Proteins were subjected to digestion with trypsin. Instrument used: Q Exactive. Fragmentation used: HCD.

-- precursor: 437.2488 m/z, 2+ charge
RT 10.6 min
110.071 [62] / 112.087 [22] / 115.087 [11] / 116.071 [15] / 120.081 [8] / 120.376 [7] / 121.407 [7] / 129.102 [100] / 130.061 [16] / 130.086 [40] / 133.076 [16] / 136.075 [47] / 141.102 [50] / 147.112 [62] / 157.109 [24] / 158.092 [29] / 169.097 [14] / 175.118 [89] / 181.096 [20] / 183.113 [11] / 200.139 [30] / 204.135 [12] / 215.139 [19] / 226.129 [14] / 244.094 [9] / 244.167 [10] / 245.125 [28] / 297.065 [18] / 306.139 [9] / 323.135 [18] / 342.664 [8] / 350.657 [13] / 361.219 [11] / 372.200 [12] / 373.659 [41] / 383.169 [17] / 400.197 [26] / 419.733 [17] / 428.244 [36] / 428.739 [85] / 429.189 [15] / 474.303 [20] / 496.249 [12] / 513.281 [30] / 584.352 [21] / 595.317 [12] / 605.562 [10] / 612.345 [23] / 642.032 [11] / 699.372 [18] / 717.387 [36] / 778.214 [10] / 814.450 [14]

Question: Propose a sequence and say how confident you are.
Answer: RNELVSR
Match probability: 99%

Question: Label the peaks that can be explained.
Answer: 112.087 [imm(R-NH3)], 157.109 [y1-H2O], 158.092 [y1-NH3], 175.118 [y1], 245.125 [y2-NH3], 361.219 [y3], 372.200 [a3], 383.169 [b3-NH3], 400.197 [b3], 428.244 [p-H2O²⁺], 428.739 [p-NH3²⁺], 474.303 [y4], 496.249 [b4-NH3], 513.281 [b4], 584.352 [a5], 595.317 [b5-NH3], 612.345 [b5], 699.372 [b6], 717.387 [y6]

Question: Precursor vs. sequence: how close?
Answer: The mass error is +0.3 ppm, as the calculated m/z is 437.2487.

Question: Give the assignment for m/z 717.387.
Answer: The signal at m/z 717.387 corresponds to y6, namely the last 6 residues (NELVSR), charge 1+.

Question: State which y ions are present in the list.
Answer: y1, y3, y4 and y6.

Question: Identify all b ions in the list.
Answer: b3, b4, b5 and b6.